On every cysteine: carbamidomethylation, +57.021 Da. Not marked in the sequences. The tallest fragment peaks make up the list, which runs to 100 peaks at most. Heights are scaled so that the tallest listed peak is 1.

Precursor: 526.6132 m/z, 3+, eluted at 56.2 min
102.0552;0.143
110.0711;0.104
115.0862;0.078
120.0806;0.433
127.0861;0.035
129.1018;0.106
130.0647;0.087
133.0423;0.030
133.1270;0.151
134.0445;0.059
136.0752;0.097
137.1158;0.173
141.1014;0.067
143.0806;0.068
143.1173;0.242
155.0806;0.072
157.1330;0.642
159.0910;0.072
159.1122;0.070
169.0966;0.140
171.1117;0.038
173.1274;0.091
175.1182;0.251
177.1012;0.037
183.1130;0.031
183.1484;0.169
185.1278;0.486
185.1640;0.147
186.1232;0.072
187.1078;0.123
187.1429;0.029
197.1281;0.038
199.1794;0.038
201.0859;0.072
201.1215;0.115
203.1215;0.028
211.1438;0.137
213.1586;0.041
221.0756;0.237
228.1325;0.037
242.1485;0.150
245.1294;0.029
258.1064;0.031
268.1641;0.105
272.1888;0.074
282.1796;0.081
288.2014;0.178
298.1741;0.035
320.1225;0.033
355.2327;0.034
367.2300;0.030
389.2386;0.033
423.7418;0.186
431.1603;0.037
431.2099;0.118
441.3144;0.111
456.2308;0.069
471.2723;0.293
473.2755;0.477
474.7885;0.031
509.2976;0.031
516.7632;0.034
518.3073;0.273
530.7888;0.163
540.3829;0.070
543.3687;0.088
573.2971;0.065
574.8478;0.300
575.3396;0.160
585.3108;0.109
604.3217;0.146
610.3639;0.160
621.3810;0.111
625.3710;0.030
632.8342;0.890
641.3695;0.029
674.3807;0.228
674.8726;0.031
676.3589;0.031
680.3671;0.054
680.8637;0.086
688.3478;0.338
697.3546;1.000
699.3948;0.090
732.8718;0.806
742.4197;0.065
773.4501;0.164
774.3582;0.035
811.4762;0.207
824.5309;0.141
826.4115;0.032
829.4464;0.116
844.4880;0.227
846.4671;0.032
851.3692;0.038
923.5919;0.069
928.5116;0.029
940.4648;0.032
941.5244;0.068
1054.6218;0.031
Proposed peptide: LAEGFDVSTDVIRR, probability 99%
Precursor mass error: -2.0 ppm
Share of listed intensity explained: 51%
Bonds covered: 9 of 13
From protein: Neugrin (NGRN, Q9NPE2)
Organism: Homo sapiens
Observed mass: 1576.818 Da
Stretches of unproven order: S8-D10, V11-R13
Explained peaks:
imm E: 102.0552
imm F: 120.0806
a2: 157.1330
internal-VS-CO: 159.1122
internal-VS-H2O: 169.0966
y1: 175.1182
b2: 185.1278
internal-VI-CO: 185.1640
internal-VS: 187.1078
internal-AE: 201.0859
internal-VI: 213.1586
internal-AEG: 258.1064
y4(2+): 272.1888
internal-GFD: 320.1225
y7(2+): 423.7418
y8(2+): 473.2755
y9(2+): 530.7888
y4: 543.3687
y10(2+): 604.3217
y11(2+): 632.8342
y5-NH3: 641.3695
y12-H2O(2+): 688.3478
y12(2+): 697.3546
y13(2+): 732.8718
y6-NH3: 742.4197
y7-NH3: 829.4464
y8-NH3: 928.5116

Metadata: Sample origin: Homo sapiens. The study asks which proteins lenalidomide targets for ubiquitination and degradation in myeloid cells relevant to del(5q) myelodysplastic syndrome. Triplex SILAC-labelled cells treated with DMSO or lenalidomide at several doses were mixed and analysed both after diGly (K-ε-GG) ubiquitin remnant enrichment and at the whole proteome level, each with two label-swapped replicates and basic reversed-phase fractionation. The digestion used trypsin. Fragmentation | HCD.